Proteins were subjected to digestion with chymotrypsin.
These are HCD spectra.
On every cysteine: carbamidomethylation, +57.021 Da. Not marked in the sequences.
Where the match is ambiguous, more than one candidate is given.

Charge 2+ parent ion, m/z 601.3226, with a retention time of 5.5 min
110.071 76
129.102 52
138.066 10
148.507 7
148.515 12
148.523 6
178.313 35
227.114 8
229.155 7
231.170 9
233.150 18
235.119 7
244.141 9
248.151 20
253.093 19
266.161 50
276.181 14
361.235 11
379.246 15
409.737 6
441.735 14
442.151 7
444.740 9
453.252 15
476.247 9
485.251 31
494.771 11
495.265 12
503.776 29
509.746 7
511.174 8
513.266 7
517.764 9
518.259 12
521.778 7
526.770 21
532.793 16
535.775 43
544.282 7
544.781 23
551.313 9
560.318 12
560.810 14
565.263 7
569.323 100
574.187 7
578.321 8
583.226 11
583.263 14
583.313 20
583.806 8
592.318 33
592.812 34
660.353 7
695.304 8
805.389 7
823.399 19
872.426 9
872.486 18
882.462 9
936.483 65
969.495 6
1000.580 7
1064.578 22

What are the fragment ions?
prec-64^2 569.323, imm H 110.071, y8 936.483, b2 266.161, b9^2 535.775, prec-17^2 592.812, prec-18^2 592.318, b8^2 485.251, y9 1064.578, b9-18^2 526.770, b2-18 248.151, y7 823.399, y2 233.150, y8-64 872.486, y9^2 532.793, b3 379.246, b7^2 441.735, b3-18 361.235, b7 882.462, b8-18^2 476.247, y6 695.304, y9-64 1000.580, y7-18 805.389, b8 969.495

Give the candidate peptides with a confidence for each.
HKIKNM(+15.99)NSTL
Confidence: confident, 99%

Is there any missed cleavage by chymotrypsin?
None were missed.

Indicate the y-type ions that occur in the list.
y2, y6, y7, y8 and y9.